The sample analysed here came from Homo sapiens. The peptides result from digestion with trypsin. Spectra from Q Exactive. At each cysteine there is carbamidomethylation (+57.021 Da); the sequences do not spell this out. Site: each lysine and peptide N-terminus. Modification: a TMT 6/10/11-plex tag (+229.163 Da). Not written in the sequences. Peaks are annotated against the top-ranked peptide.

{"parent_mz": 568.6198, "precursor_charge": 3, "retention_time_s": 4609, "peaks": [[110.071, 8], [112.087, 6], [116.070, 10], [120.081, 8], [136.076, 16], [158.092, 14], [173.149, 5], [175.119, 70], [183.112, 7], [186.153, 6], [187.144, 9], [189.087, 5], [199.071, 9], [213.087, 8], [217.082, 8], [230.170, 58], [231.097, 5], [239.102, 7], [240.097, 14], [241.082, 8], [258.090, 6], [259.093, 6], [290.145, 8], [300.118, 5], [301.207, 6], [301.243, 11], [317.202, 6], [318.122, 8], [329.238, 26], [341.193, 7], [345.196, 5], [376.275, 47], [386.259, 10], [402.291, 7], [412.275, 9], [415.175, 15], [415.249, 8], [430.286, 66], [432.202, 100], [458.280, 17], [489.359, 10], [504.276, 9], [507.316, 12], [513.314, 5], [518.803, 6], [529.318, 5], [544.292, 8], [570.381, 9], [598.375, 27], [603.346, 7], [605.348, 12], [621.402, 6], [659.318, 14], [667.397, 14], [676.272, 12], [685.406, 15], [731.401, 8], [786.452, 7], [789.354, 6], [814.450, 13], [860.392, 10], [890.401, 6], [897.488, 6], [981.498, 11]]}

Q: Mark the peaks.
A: 112.087 [imm. R-NH3], 158.092 [y1-NH3], 175.119 [y1], 189.087 [int. SE-CO], 199.071 [int. SE-H2O], 213.087 [int. DP], 217.082 [int. SE], 230.170 [tag ion], 231.097 [int. ET], 258.090 [int. PC], 301.243 [a1], 318.122 [y2-NH3], 329.238 [b1], 402.291 [a2], 412.275 [b2-H2O], 415.175 [y3-NH3], 430.286 [b2], 432.202 [y3], 570.381 [a4], 598.375 [b4], 667.397 [b5-H2O], 676.272 [y5], 685.406 [b5], 786.452 [a6], 789.354 [y6], 814.450 [b6], 890.401 [y7], 897.488 [b7-H2O]

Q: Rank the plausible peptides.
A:
1) VTPASETLEDPCR: 99%